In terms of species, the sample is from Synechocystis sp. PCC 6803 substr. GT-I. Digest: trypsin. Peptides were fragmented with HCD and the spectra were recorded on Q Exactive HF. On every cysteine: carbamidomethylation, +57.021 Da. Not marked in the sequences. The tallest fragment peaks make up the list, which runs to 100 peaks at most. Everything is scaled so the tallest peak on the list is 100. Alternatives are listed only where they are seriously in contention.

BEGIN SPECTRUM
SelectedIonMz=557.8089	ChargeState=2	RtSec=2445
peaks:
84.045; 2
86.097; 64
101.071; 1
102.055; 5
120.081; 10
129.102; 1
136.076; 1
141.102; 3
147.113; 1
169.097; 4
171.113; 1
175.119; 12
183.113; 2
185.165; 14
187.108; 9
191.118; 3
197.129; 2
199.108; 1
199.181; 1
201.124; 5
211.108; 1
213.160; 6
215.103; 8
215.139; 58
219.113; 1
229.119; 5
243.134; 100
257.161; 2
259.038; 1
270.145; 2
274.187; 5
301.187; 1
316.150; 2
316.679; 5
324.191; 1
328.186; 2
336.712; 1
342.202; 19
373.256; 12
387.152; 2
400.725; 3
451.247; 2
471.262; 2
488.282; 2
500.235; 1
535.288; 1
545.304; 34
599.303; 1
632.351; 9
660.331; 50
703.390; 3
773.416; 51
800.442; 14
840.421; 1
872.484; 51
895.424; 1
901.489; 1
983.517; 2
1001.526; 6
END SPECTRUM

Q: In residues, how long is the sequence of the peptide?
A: The peptide has 10 residues.

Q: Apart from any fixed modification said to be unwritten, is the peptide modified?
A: The answer is no.

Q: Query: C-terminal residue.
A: Arginine, i.e. R.

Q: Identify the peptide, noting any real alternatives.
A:
1. LEVLDGDVVR: confident, 99%

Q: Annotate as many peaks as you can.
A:
imm. E-18	84.045
imm. L/I	86.097
imm. E	102.055
y1	175.119
int. VL-28	185.165
int. DV-28	187.108
int. EV-28	201.124
int. EV-18	211.108
int. VL	213.160
int. DV	215.103
a2	215.139
int. EV	229.119
b2	243.134
y2-17	257.161
y2	274.187
b3-18	324.191
int. VLD	328.186
b3	342.202
y3	373.256
int. DGDV	387.152
y4	488.282
y5	545.304
y6	660.331
y7	773.416
y8	872.484
y9-18	983.517
y9	1001.526

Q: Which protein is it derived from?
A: Probable adenylyl-sulfate kinase (cysC, P72940), residues 36 to 45.

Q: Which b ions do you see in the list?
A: b2 and b3.